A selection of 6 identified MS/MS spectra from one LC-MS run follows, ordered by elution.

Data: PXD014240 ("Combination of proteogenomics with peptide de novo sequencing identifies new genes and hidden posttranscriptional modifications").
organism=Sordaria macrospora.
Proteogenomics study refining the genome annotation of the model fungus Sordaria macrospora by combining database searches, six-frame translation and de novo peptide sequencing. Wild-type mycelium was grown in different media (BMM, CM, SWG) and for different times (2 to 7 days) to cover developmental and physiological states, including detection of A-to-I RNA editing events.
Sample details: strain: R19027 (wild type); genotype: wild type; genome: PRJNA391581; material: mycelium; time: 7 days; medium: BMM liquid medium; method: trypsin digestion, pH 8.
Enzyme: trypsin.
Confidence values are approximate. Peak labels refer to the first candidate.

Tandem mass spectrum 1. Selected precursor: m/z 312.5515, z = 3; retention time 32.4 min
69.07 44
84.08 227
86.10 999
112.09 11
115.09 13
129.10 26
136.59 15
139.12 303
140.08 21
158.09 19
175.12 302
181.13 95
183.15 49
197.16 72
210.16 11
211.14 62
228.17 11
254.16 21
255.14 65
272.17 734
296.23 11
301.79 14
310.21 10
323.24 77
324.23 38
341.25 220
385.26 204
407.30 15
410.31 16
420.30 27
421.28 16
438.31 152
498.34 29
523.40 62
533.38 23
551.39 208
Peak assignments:
175.12  y1
272.17  y2
136.59  y2^2
385.26  y3
498.34  y4
228.17  b2
341.25  b3
438.31  b4
551.39  b5
158.09  y1-NH3
254.16  y2-H2O
255.14  y2-NH3
210.16  b2-H2O
211.14  b2-NH3
323.24  b3-H2O
324.23  b3-NH3
420.30  b4-H2O
421.28  b4-NH3
533.38  b5-H2O
410.31  a4
523.40  a5
310.21  internal VLP
84.08  immonium K-NH3
86.10  immonium L/I
112.09  immonium R-NH3
Interpretation: KVLPIIPR
Estimated probability: 99%
Also possible: none in contention
Monoisotopic mass: 934.6328 Da

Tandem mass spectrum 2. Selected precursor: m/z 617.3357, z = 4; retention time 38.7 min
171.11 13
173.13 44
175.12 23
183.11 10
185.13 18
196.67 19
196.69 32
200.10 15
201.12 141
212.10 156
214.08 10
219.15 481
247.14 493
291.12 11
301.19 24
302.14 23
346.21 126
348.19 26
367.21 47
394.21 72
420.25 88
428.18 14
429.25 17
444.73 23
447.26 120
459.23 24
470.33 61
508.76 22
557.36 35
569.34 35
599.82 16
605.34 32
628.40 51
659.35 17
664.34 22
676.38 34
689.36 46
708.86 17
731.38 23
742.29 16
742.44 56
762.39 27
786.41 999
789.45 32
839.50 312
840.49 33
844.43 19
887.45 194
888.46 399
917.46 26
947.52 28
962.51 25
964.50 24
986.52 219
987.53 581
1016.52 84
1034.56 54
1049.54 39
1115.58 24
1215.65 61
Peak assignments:
470.33  y4
557.36  y5
628.40  y6
742.44  y7
839.50  y8
420.25  y8^2
676.38  y13^2
917.46  b8
459.23  b8^2
1016.52  b9
1115.58  b10
708.86  b13^2
1034.56  y20-H2O^2
599.82  b11-H2O^2
664.34  b12-H2O^2
Interpretation: DKHTHNIAVVTEAPNPNASPLIK
Estimated probability: 90%
Also possible: none in contention
Monoisotopic mass: 2465.3027 Da

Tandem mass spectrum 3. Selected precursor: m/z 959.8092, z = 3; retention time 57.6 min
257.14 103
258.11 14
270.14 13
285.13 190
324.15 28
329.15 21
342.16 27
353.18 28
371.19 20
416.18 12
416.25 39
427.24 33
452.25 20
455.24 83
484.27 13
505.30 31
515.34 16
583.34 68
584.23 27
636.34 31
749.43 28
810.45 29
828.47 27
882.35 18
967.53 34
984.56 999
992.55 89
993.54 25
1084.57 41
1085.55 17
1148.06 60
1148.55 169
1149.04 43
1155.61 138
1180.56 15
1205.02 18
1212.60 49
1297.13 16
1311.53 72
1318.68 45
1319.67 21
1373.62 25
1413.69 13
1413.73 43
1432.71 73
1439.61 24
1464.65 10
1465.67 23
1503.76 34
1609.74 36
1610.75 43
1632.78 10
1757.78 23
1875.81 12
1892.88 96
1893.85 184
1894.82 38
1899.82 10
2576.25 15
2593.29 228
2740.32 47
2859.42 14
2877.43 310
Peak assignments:
515.34  y4
984.56  y9
1413.73  y13
1148.06  y20^2
2593.29  y23
1297.13  y23^2
2740.32  y24
285.13  b2
342.16  b3
455.24  b4
583.34  b5
1464.65  b12
1893.85  b16
967.53  y9-NH3
484.27  y9-NH3^2
2576.25  y23-NH3
324.15  b3-H2O
257.14  a2
427.24  a4
Interpretation: HFGLKPYETFEDINSDPGVSEALRR
Estimated probability: 90%
Also possible: none in contention
Monoisotopic mass: 2876.4093 Da

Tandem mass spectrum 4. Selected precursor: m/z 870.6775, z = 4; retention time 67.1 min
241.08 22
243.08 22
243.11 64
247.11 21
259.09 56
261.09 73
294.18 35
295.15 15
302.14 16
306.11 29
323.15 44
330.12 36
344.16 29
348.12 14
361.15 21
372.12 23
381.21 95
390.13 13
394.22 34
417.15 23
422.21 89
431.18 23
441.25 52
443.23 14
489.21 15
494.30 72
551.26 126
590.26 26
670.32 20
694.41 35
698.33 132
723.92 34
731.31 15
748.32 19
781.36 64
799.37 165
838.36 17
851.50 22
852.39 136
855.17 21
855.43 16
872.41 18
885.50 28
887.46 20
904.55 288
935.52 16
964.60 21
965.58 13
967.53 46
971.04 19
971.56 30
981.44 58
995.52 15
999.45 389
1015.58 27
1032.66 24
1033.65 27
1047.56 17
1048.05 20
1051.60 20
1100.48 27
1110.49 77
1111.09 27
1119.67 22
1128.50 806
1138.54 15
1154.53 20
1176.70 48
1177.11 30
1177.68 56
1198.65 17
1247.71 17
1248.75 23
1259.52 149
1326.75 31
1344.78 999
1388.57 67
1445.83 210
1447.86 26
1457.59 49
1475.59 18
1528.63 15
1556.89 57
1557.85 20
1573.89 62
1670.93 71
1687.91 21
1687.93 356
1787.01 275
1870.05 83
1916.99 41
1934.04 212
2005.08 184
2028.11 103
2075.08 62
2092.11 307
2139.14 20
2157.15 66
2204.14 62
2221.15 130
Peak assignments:
294.18  y2
381.21  y3
494.30  y4
694.41  y6
904.55  y8
1032.66  y9
1119.67  y10
1176.70  y11
1344.78  y13
1445.83  y14
1573.89  y15
1687.93  y16
1787.01  y17
1934.04  y18
967.53  y18^2
2005.08  y19
2092.11  y20
2221.15  y21
1111.09  y21^2
323.15  b4
422.21  b5
551.26  b6
698.33  b7
799.37  b8
999.45  b10
1128.50  b11
1259.52  b12
1388.57  b13
1556.89  y15-NH3
1670.93  y16-NH3
885.50  y17-NH3^2
1870.05  y18-CH4SO
1916.99  y18-NH3
2028.11  y20-CH4SO
2075.08  y20-NH3
2157.15  y21-CH4SO
2204.14  y21-NH3
781.36  b8-H2O
852.39  b9-H2O
981.44  b10-H2O
1110.49  b11-H2O
1457.59  b14-H2O
1528.63  b15-H2O
295.15  a4
394.22  a5
243.08  internal EM-H2O
243.11  internal NQ
247.11  internal M(ox)V
259.09  internal EE
261.09  internal EM
302.14  internal TAE
306.11  internal SAM(ox)
344.16  internal NQT
348.12  internal MES
361.15  internal M(ox)VN
372.12  internal EEM-H2O
390.13  internal EEM
431.18  internal TAEE
441.25  internal PAGSK
443.23  internal VNQT
489.21  internal M(ox)VNQ
Interpretation: GGAHVEFTAEEMESAM(ox)VNQTPAGSKPLSILSFK
Estimated probability: 99%
Also possible: none in contention
Monoisotopic mass: 3478.6749 Da

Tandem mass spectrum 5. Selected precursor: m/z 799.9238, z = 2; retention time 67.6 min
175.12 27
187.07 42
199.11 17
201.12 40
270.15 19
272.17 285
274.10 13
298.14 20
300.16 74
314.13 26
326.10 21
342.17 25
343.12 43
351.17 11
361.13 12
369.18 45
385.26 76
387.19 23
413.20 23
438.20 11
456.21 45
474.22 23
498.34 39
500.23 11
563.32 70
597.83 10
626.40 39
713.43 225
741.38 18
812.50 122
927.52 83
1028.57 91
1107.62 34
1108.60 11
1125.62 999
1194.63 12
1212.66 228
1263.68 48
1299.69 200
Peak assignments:
175.12  y1
272.17  y2
385.26  y3
498.34  y4
626.40  y5
713.43  y6
812.50  y7
927.52  y8
1028.57  y9
1125.62  y10
563.32  y10^2
1212.66  y11
1299.69  y12
187.07  b2
300.16  b3
387.19  b4
474.22  b5
1107.62  y10-H2O
1108.60  y10-NH3
597.83  y11-H2O^2
369.18  b4-H2O
456.21  b5-H2O
199.11  internal PT
201.12  internal LS
314.13  internal PTD
413.20  internal PTDV
500.23  internal PTDVS
Interpretation: ADLSSPTDVSQLIPR
Estimated probability: 99%
Also possible: none in contention
Monoisotopic mass: 1597.8312 Da

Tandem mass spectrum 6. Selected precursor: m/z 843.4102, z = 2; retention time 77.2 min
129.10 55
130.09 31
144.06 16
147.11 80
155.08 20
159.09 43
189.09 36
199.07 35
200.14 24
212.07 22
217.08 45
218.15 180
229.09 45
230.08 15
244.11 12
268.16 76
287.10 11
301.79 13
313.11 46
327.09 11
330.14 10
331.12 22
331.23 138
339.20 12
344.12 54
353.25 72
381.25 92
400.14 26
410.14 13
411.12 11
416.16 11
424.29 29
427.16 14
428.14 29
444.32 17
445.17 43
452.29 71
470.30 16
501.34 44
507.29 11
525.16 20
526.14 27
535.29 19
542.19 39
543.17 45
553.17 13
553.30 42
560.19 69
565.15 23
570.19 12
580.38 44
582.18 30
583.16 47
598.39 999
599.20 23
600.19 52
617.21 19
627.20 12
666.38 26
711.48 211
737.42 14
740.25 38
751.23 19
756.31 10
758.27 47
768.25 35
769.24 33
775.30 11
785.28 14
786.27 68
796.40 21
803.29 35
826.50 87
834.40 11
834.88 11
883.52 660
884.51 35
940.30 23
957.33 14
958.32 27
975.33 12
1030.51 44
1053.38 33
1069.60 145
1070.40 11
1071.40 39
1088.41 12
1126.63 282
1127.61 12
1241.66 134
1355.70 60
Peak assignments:
147.11  y1
218.15  y2
331.23  y3
444.32  y4
501.34  y5
598.39  y6
711.48  y7
826.50  y8
883.52  y9
1069.60  y10
1126.63  y11
1241.66  y12
1355.70  y13
217.08  b2
331.12  b3
445.17  b4
560.19  b5
617.21  b6
803.29  b7
975.33  b9
1088.41  b10
129.10  y1-H2O
130.09  y1-NH3
200.14  y2-H2O
199.07  b2-H2O
313.11  b3-H2O
427.16  b4-H2O
428.14  b4-NH3
542.19  b5-H2O
543.17  b5-NH3
599.20  b6-H2O
600.19  b6-NH3
785.28  b7-H2O
786.27  b7-NH3
957.33  b9-H2O
958.32  b9-NH3
1071.40  b10-NH3
189.09  a2
775.30  a7
834.40  precursor-H2O^2
155.08  internal PG
229.09  internal NN
230.08  internal ND
244.11  internal GW
268.16  internal IPG
287.10  internal NDG
330.14  internal TNN
344.12  internal NND
381.25  internal IPGL
416.16  internal DGWG
452.29  internal PGLIA
159.09  immonium W
Interpretation: DTNNDGWGDIPGLIAK
Estimated probability: 99%
Also possible: none in contention
Monoisotopic mass: 1684.8057 Da